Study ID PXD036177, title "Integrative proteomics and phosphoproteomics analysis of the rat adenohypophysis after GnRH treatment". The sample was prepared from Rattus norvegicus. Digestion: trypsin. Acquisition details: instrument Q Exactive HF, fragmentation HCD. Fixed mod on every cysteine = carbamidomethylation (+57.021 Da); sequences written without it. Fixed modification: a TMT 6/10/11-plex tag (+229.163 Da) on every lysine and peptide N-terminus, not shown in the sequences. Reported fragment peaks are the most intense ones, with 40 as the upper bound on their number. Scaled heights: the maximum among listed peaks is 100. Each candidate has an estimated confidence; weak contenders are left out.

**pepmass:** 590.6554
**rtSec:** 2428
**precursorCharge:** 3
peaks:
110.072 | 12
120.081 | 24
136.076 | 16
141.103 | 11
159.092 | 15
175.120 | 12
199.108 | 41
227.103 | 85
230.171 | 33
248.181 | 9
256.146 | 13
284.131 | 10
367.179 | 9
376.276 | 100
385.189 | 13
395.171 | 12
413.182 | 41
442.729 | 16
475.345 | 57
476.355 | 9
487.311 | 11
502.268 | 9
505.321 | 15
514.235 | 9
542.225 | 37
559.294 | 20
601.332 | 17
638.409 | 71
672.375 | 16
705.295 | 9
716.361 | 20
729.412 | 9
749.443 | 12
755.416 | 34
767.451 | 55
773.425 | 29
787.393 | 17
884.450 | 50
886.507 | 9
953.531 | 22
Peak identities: [(175.120, "y1"), (230.171, "tag ion"), (442.729, "y8²⁺"), (502.268, "y4"), (559.294, "b3"), (601.332, "y5"), (672.375, "b4"), (716.361, "y6"), (755.416, "b5-H2O"), (773.425, "b5"), (787.393, "y7"), (884.450, "y8"), (886.507, "b6")]
Suggested sequence: AEEITIPADVTPER (almost certain)
Mods: only the fixed ones
Calculated monoisotopic mass: 1768.9410 Da
Precursor error: +1.9 ppm
Matched intensity: 28%
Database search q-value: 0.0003
Source protein: Mitochondrial Rho GTPase (Rhot1, A1L1L6)
Protein positions: 50-63
Protein's organism: Rattus norvegicus
Measured neutral mass: 1768.944 Da